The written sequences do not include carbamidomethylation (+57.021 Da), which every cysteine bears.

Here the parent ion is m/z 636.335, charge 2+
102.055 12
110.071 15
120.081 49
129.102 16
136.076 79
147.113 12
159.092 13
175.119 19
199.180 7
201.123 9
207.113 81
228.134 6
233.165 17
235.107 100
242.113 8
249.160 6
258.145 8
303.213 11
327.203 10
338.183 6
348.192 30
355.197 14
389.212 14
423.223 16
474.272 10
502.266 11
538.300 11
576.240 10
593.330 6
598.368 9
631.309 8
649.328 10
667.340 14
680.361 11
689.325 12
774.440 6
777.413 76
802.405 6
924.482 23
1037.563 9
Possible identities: {"AYLFPSGLFEK": "99%"}
Mods: none
Chemical formula: C63H90N12O16
Calculated mass: 1270.6598 Da
Bonds covered: 7 of 10
Protein: Small ribosomal subunit protein uS9m (MRPS9, P82933)
Species: Homo sapiens
Observed mass: 1270.655 Da
Order not shown by the fragments: A1-Y2, G7-L8, F9-E10
Fragment matches:
  235.11 b2
  207.11 a2
  136.08 Imm-Y
  777.41 y7
  120.08 Imm-F
  348.19 b3
  924.48 y8
  423.22 y3
  129.10 y1-H2O
  355.20 internal PSGL
  389.21 y7++
  102.06 Imm-E
  147.11 y1
  680.36 y6
  502.27 internal PSGLF
  1037.56 y9
  258.15 y2-H2O
  631.31 internal PSGLFE
  242.11 internal PSG
  593.33 y5

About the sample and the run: Taxonomy: Homo sapiens. Sample conditions: run type: fraction series; strain: HCCLM3; material: cells; health: hepatocellular carcinoma; method: Q Exactive, data-dependent LC-MS/MS. Tandem mass spectra were obtained by HCD.